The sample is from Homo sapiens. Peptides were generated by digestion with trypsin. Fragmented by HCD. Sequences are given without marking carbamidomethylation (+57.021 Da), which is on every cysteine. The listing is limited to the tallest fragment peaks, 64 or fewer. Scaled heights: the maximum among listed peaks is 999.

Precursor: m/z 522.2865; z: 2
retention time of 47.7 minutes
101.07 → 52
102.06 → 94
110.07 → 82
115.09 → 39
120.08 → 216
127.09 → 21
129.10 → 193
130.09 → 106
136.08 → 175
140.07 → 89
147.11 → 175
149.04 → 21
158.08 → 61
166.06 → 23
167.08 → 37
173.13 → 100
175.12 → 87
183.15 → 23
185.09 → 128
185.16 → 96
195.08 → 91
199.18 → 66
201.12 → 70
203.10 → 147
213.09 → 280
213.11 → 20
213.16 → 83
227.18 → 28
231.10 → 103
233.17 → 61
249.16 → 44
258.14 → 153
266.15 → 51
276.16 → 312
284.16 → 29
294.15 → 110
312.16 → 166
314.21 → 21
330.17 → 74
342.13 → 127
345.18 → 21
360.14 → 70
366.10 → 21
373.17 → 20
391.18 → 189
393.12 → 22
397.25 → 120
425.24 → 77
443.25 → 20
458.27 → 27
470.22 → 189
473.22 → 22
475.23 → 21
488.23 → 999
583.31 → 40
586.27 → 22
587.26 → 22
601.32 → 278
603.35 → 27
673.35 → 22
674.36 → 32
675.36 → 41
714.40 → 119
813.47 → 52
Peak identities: 147.11 [y1] | 276.16 [y2] | 391.18 [y3] | 488.23 [y4] | 601.32 [y5] | 714.40 [y6] | 813.47 [y7] | 231.10 [b2] | 330.17 [b3] | 443.25 [b4] | 129.10 [y1-H2O] | 130.09 [y1-NH3] | 258.14 [y2-H2O] | 373.17 [y3-H2O] | 470.22 [y4-H2O] | 583.31 [y5-H2O] | 213.09 [b2-H2O] | 312.16 [b3-H2O] | 425.24 [b4-H2O] | 102.06 [a1] | 203.10 [a2] | 173.13 [int. TV-CO] | 185.16 [int. VI-CO] | 199.18 [int. II-CO] | 201.12 [int. TV] | 213.16 [int. VI] | 227.18 [int. II] | 314.21 [int. TVI] | 342.13 [int. PN[Deamidated]E]
Rank 1: ETVIIPN[Deamidated]EK
Certainty: 99%
Could also be: nothing close
Elemental formula: C46H78N10O17; Precursor mass error: +3.6 ppm; Intensity explained: 69%; Backbone bonds with an ion: 7 of 8; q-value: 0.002; Taxon: Homo sapiens; Observed mass: 1042.558 Da; Order taken from the database: E1-T2